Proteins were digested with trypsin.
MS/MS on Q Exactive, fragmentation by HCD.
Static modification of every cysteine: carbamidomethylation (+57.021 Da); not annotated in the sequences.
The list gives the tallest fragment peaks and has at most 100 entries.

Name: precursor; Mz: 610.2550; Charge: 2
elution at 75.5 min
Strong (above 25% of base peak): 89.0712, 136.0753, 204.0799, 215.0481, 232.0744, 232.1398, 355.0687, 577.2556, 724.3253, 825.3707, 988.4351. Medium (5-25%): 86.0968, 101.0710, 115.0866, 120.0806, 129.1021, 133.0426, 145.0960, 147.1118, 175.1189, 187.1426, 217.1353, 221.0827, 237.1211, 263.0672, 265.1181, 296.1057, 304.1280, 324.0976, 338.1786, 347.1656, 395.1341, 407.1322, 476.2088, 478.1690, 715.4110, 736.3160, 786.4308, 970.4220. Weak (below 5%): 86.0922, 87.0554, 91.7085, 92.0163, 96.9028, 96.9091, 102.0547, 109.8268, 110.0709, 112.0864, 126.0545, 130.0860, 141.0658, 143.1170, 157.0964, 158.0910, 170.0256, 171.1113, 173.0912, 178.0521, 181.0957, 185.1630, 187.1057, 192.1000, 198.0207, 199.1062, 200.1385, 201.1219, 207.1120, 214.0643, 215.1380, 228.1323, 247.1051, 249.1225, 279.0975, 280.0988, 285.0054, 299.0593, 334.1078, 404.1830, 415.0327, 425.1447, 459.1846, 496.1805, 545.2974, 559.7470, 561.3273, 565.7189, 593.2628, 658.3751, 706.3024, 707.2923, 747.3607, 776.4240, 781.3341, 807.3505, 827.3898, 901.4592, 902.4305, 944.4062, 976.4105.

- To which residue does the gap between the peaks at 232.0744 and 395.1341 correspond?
  Observed 163.0597, residue mass 163.0633, matched to tyrosine (Y).

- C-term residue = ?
  R (arginine).

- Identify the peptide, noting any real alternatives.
  ACYTFTEDGR (almost certain, 99%)

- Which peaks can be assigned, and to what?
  {"102.0547": "E immonium", "112.0864": "R-17 immonium", "120.0806": "F immonium", "133.0426": "C(cam) immonium", "136.0753": "Y immonium", "158.0910": "y1-17", "175.1189": "y1", "204.0799": "a2", "214.0643": "b2-18", "232.0744": "b2", "232.1398": "y2", "237.1211": "int YT-28", "247.1051": "int YT-18", "249.1225": "int TF", "265.1181": "int YT", "296.1057": "int CY-28", "324.0976": "int CY", "347.1656": "y3", "395.1341": "b3", "404.1830": "y7-18(2+)", "425.1447": "int CYT", "459.1846": "y4-17", "476.2088": "y4", "478.1690": "b4-18", "496.1805": "b4", "577.2556": "y5", "707.2923": "y6-17", "724.3253": "y6", "825.3707": "y7", "970.4220": "y8-18", "988.4351": "y8"}

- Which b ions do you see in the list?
  b2, b3 and b4.

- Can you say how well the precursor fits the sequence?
  Error -1.7 ppm vs. calculated m/z 610.2560.

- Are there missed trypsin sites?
  Zero missed sites.

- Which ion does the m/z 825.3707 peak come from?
  The ion y7 accounts for m/z 825.3707: the last 7 residues (TFTEDGR), charge 1+.